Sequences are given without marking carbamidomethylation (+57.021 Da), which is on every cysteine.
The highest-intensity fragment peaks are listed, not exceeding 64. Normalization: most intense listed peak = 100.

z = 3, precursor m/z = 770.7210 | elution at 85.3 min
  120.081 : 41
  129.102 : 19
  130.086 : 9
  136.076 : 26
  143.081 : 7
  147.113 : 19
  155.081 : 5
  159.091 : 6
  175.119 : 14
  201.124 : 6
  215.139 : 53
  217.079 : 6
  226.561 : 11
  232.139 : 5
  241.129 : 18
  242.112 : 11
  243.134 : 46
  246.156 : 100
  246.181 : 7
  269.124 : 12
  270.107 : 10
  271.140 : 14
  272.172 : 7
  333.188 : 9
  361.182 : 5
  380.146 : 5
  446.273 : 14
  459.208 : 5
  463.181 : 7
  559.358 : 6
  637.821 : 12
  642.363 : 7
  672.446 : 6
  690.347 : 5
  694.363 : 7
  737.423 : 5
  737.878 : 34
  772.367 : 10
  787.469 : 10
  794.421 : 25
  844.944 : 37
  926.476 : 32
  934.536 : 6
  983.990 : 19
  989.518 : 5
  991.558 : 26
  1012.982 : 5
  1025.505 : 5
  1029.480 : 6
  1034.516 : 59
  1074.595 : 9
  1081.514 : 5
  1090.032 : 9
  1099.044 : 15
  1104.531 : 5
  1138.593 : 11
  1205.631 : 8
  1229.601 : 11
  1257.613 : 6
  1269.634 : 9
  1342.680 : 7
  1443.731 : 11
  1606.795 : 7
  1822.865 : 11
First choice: IETDYTISIGTIEERVEDAR
Confidence: confident
Modifications: none
Formula: C98H160N26O38
Precursor mass error: +1.1 ppm
Intensity explained: 55%
Protein: Dipeptide epimerase (Ferpe_2005, H9UEW0)
Species: Fervidobacterium pennivorans
Neutral mass: 2309.141 Da
Annotation:
175.119	y1
246.156	y2
361.182	y3
637.821	y11(2+)
694.363	y12(2+)
737.878	y13(2+)
794.421	y14(2+)
844.944	y15(2+)
926.476	y16(2+)
983.990	y17(2+)
1034.516	y18(2+)
1099.044	y19(2+)
243.134	b2
459.208	b4
1257.613	y11-17
1025.505	y18-18(2+)
1090.032	y19-18(2+)
215.139	a2
201.124	IS internal
380.146	TDY internal
136.076	immonium Y
Probably mixed in: AAQMM(+15.99)GFDLILTGR, 2+, precursor 770.39. Ions: b2 143.081, y2 232.139, b3 271.140, y3 333.188, y4 446.273, y5 559.358, y7 787.469, y8 934.536, y9 991.558, y10 1138.593, y11 1269.634

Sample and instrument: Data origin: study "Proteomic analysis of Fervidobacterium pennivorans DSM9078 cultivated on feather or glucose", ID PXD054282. The sample derives from Fervidobacterium pennivorans DSM 9078. Recorded for this sample: strain: DSM 9078; genome: CP003260. The protease here was trypsin. Instrument used: Orbitrap Exploris 480.